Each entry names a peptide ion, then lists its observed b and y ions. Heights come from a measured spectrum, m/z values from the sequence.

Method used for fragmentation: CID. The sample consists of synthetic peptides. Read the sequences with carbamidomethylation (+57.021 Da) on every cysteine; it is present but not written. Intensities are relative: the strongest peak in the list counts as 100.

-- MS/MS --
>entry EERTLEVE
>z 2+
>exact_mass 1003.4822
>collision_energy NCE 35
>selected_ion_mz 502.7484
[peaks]
148.060 = 28 "y1+"
247.129 = 58 "y2+"
259.092 = 6 "b2+"
315.166 = 3 "b5++"
376.171 = 9 "y3+"
379.688 = 3 "b6++"
415.194 = 23 "b3+"
429.222 = 52 "b7++"
438.227 = 2 "y7++"
489.255 = 7 "y4+"
516.241 = 2 "b4+"
590.303 = 5 "y5+"
629.325 = 20 "b5+"
746.404 = 6 "y6+"
758.368 = 67 "b6+"
857.436 = 100 "b7+"

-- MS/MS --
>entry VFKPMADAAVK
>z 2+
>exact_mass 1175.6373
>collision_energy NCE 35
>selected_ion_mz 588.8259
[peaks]
246.181 = 1 "y2+"
247.144 = 3 "b2+"
375.239 = 4 "b3+"
388.255 = 8 "y4+"
401.710 = 3 "y8++"
466.239 = 40 "b9++"
503.282 = 3 "y5+"
539.292 = 5 "y10++"
574.320 = 3 "y6+"
674.369 = 1 "b6+"
705.360 = 1 "y7+"
789.396 = 6 "b7+"
802.413 = 100 "y8+"
930.508 = 7 "y9+"
931.471 = 4 "b9+"
1030.539 = 4 "b10+"

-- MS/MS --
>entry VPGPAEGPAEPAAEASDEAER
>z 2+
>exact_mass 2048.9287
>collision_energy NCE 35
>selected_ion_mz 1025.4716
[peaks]
375.199 = 3 "y3+"
422.240 = 2 "b5+"
504.241 = 11 "y4+"
551.282 = 5 "b6+"
608.304 = 5 "b7+"
619.268 = 3 "y5+"
637.778 = 1 "y12++"
706.300 = 6 "y6+"
721.823 = 2 "y14++"
750.334 = 4 "y15++"
776.394 = 4 "b9+"
777.337 = 13 "y7+"
814.855 = 2 "y16++"
898.900 = 18 "y18++"
905.436 = 27 "b10+"
906.380 = 14 "y8+"
927.411 = 20 "y19++"
975.937 = 74 "y20++"
977.417 = 15 "y9+"
1048.454 = 4 "y10+"
1073.526 = 3 "b12+"
1144.563 = 3 "b13+"
1145.507 = 100 "y11+"
1273.606 = 4 "b14+"
1274.550 = 13 "y12+"
1344.643 = 2 "b15+"
1345.587 = 4 "y13+"
1442.639 = 27 "y14+"
1499.661 = 36 "y15+"
1546.702 = 7 "b17+"
1628.703 = 6 "y16+"
1675.745 = 2 "b18+"
1853.815 = 4 "y19+"
1875.824 = 2 "b20+"

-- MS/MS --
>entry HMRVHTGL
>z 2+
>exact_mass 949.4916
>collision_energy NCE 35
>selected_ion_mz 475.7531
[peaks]
189.123 = 6 "y2+"
262.642 = 1 "b4++"
269.107 = 30 "b2+"
290.171 = 29 "y3+"
331.171 = 39 "b5++"
341.703 = 2 "y6++"
381.695 = 66 "b6++"
407.224 = 11 "y7++"
410.206 = 100 "b7++"
425.208 = 18 "b3+"
427.230 = 17 "y4+"
524.276 = 18 "b4+"
526.298 = 7 "y5+"
661.335 = 87 "b5+"
682.399 = 60 "y6+"
813.440 = 46 "y7+"
819.404 = 3 "b7+"

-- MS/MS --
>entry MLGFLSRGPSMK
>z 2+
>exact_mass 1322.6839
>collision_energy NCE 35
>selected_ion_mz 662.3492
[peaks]
245.132 = 16 "b2+"
278.153 = 6 "y2+"
302.153 = 18 "b3+"
403.223 = 4 "b7++"
431.734 = 4 "b8++"
438.242 = 6 "y8++"
449.222 = 12 "b4+"
462.238 = 8 "y4+"
511.776 = 20 "y9++"
519.260 = 24 "y5+"
523.776 = 4 "b10++"
540.287 = 100 "y10++"
562.306 = 4 "b5+"
589.296 = 4 "b11++"
596.829 = 49 "y11++"
649.338 = 4 "b6+"
675.361 = 12 "y6+"
762.393 = 67 "y7+"
805.439 = 24 "b7+"
862.460 = 12 "b8+"
875.477 = 61 "y8+"
959.513 = 2 "b9+"
1022.545 = 14 "y9+"
1046.545 = 18 "b10+"
1079.567 = 71 "y10+"
1177.586 = 33 "b11+"
1192.651 = 4 "y11+"

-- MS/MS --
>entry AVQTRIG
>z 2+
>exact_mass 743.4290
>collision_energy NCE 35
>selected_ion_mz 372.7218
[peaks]
171.113 = 35 "b2+"
189.123 = 8 "y2+"
223.640 = 13 "y4++"
278.664 = 29 "b5++"
287.669 = 88 "y5++"
299.171 = 19 "b3+"
335.206 = 28 "b6++"
337.203 = 13 "y6++"
345.224 = 8 "y3+"
400.219 = 3 "b4+"
446.272 = 33 "y4+"
556.320 = 29 "b5+"
574.331 = 100 "y5+"
669.404 = 1 "b6+"

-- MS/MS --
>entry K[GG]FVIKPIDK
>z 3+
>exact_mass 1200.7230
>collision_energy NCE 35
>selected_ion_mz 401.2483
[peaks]
131.574 = 1 "y2++"
147.113 = 25 "y1+"
236.642 = 44 "y4++"
245.145 = 3 "b3++"
262.140 = 7 "y2+"
300.689 = 22 "y5++"
301.687 = 5 "b4++"
357.231 = 100 "y6++"
365.734 = 4 "b5++"
375.224 = 16 "y3+"
406.766 = 22 "y7++"
414.261 = 3 "b6++"
470.803 = 14 "b7++"
472.277 = 93 "y4+"
480.300 = 72 "y8++"
489.282 = 21 "b3+"
528.316 = 97 "b8++"
600.372 = 15 "y5+"
602.366 = 43 "b4+"
713.456 = 13 "y6+"
730.461 = 5 "b5+"
812.524 = 8 "y7+"
827.514 = 1 "b6+"
959.592 = 13 "y8+"

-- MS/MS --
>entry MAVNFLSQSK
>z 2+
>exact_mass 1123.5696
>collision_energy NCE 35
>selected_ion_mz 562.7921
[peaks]
203.085 = 28 "b2+"
234.145 = 12 "y2+"
302.153 = 26 "b3+"
362.203 = 13 "y3+"
412.219 = 1 "y7++"
416.196 = 14 "b4+"
449.235 = 81 "y4+"
461.753 = 21 "y8++"
497.272 = 4 "y9++"
676.349 = 27 "b6+"
709.388 = 45 "y6+"
763.381 = 4 "b7+"
823.431 = 100 "y7+"
891.439 = 10 "b8+"
922.499 = 76 "y8+"
978.471 = 6 "b9+"
993.536 = 19 "y9+"

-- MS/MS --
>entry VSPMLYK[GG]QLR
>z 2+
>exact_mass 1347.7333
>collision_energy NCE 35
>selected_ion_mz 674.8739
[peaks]
288.203 = 1 "y2+"
415.201 = 1 "b4+"
416.262 = 3 "y3+"
528.285 = 3 "b5+"
581.824 = 100 "y8++"
625.340 = 7 "y9++"
658.399 = 5 "y4+"
691.348 = 2 "b6+"
821.463 = 8 "y5+"
933.486 = 1 "b7+"
934.547 = 5 "y6+"
1061.545 = 1 "b8+"
1162.640 = 2 "y8+"
1174.629 = 3 "b9+"

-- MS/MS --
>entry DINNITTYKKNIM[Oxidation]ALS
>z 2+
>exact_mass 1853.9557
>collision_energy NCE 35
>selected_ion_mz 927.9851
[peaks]
343.161 = 8 "b3+"
437.206 = 4 "y4+"
457.204 = 29 "b4+"
542.297 = 15 "y9++"
550.291 = 2 "y5+"
570.288 = 49 "b5+"
592.821 = 1 "y10++"
596.322 = 2 "b10++"
643.345 = 3 "y11++"
653.344 = 6 "b11++"
664.333 = 4 "y6+"
671.336 = 11 "b6+"
699.887 = 6 "y12++"
709.886 = 10 "b12++"
756.908 = 9 "y13++"
772.384 = 8 "b7+"
783.403 = 10 "b13++"
792.428 = 28 "y7+"
813.930 = 31 "y14++"
818.922 = 15 "b14++"
870.472 = 36 "y15++"
875.464 = 100 "b15++"
920.523 = 7 "y8+"
935.447 = 6 "b8+"
1063.542 = 4 "b9+"
1083.587 = 17 "y9+"
1184.634 = 19 "y10+"
1191.637 = 17 "b10+"
1285.682 = 61 "y11+"
1305.680 = 6 "b11+"
1398.766 = 4 "y12+"
1418.764 = 21 "b12+"
1512.809 = 1 "y13+"